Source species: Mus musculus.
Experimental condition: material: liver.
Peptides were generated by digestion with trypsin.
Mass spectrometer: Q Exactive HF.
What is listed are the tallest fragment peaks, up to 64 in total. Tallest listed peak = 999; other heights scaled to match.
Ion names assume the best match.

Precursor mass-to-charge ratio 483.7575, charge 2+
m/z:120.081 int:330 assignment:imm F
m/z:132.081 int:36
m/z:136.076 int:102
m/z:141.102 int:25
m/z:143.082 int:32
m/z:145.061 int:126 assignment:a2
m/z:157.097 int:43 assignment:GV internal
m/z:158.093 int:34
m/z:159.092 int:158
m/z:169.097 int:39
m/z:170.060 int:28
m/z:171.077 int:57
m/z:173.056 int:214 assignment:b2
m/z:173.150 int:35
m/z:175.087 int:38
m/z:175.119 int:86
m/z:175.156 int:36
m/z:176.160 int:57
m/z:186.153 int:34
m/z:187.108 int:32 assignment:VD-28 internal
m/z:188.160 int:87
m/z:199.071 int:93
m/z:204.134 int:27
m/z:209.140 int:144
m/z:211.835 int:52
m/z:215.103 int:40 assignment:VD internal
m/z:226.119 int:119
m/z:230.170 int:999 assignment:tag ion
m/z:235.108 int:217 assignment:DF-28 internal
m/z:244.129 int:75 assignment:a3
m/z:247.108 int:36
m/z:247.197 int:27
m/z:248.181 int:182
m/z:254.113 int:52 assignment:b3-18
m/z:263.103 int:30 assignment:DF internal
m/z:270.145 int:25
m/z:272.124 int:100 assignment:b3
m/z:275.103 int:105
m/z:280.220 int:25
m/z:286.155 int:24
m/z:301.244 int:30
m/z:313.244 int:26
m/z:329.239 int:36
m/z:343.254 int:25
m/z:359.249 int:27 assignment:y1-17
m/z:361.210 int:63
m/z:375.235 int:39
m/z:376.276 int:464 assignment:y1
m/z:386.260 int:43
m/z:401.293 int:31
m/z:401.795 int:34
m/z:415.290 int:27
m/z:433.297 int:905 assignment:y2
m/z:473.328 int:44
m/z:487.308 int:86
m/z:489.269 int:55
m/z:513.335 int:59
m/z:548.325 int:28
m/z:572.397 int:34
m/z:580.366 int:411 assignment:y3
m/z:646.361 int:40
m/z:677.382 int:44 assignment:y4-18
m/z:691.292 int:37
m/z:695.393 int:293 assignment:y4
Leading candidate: DGVDFGK(tmt), 98%
Modified residues: a TMT 6/10/11-plex tag on K7
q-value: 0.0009
Neutral mass: 965.500 Da
Order not shown by the fragments: D1-G2